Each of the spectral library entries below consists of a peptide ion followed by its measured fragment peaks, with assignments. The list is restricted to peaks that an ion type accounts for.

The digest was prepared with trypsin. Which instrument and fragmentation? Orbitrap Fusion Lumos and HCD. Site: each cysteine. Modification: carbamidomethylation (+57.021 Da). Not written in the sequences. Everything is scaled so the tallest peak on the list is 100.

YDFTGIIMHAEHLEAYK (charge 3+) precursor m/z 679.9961
110.072/5.0 <immonium H>
120.081/58.8 <immonium F>
129.103/9.7 <y1-H2O>
130.087/6.4 <y1-NH3>
136.076/100.0 <immonium Y>
147.113/14.1 <y1>
221.129/7.2 <internal FT-CO>
249.124/7.0 <internal FT>
251.103/38.5 <a2>
279.098/55.6 <b2>
310.177/10.6 <y2>
381.214/8.5 <y3>
426.167/7.0 <b3>
510.257/6.6 <y4>
527.214/4.9 <b4>
549.274/9.0 <y9++>
614.794/9.2 <y10++>
671.336/18.0 <y11++>
674.329/5.5 <parent-NH3+++>
727.877/7.2 <y12++>
728.378/8.9 <y12++ isotope>
756.388/48.5 <y13++>
806.912/48.3 <y14++>
871.439/6.0 <y7-H2O>
880.447/50.0 <y15++>
889.442/7.6 <y7>
928.956/5.0 <y16-H2O++>
937.959/29.3 <y16++>
960.479/14.1 <y8>
1097.543/15.2 <y9>
1228.583/9.2 <y10>
1341.664/5.7 <y11>
Confidence in the match: 99%

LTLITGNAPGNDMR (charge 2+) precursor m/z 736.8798
175.119/53.4 <y1>
187.145/22.3 <a2>
197.129/27.6 <b2-H2O>
215.140/32.8 <b2>
226.119/11.9 <internal APG>
306.160/32.6 <y2>
310.213/100.0 <b3-H2O>
328.225/15.3 <b3>
689.306/84.2 <y6>
760.344/12.5 <y7>
874.387/12.1 <y8>
931.408/56.9 <y9>
1032.456/86.9 <y10>
1145.542/17.8 <y11>
Confidence in the match: 99%